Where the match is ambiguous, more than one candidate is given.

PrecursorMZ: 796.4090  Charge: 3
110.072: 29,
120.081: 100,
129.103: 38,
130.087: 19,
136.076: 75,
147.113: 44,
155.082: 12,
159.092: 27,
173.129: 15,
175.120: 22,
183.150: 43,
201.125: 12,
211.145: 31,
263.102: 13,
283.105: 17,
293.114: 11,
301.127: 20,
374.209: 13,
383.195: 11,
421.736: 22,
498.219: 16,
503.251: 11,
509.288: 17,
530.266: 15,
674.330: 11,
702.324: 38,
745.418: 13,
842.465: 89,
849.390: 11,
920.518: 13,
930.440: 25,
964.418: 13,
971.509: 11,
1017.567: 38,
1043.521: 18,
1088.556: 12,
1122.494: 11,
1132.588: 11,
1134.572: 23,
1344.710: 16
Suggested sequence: no peptide assigned
Measured neutral mass: 2386.205 Da

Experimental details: The peptides come from proteins digested with trypsin. These are HCD spectra.